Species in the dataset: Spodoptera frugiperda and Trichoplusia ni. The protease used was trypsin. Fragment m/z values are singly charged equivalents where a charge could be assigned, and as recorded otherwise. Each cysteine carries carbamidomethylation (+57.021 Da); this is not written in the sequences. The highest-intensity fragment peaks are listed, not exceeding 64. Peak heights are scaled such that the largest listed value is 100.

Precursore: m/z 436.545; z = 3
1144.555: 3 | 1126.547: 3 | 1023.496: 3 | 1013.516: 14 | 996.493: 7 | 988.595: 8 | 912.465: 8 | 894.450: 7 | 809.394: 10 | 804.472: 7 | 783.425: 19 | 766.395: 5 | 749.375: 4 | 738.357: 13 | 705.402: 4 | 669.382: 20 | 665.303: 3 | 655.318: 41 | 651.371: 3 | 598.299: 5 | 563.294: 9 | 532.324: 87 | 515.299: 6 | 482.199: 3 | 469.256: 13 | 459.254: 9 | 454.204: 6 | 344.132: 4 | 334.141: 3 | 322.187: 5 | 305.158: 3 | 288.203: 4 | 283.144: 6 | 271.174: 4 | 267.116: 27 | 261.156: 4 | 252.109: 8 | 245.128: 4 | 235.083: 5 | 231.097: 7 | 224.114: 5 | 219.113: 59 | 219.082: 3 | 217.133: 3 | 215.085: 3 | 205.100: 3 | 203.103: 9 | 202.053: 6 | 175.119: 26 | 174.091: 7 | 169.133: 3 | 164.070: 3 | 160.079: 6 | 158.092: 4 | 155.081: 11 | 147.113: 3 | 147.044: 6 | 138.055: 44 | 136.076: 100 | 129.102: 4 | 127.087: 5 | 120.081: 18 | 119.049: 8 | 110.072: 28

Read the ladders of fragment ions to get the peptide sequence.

Since the precursor at m/z 436.545 has charge 3+, its neutral mass is 1306.613 Da.

We read the y series from the C-terminus, starting from water plus a proton (19.018):
y1 175.119: +156.101 = R
y2 288.203: +113.084 = L/I
y4 532.324: +244.121 = perhaps F + P, or L/I + M (order unknown)
y5 669.382: +137.058 = H
y6 783.425: +114.043 = N
y7 912.465: +129.040 = E
y8 1013.516: +101.051 = T
y9 1144.555: +131.039 = M
Going from the last y ion to the whole peptide (MH+): 163.07 = Y

These singly charged ions give only part of the sequence: YMTENH[244.121]LR. Any L could be I.

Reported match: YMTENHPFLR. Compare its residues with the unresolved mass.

PF accounts for the 244.121 gap (calc. 244.121).
The peptide's calculated mass is 1306.613 Da.

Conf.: high, 99%
Peak annotations: 110.07 Imm-H; 120.08 Imm-F; 136.08 Imm-Y; 158.09 y1-NH3+; 175.12 y1+; 203.10 int. TE-CO; 217.13 int. PF-CO; 224.11 int. NH-CO; 231.10 int. TE; 245.13 int. PF; 252.11 int. NH; 267.12 a2+; 271.17 y2-NH3+; 288.20 y2+; 482.20 int. TENH; 515.30 y4-NH3+; 532.32 y4+; 669.38 y5+; 766.40 y6-NH3+; 783.43 y6+; 894.45 y7-H2O+; 912.47 y7+; 996.49 y8-NH3+; 1013.52 y8+; 1126.55 y9-H2O+; 1144.56 y9+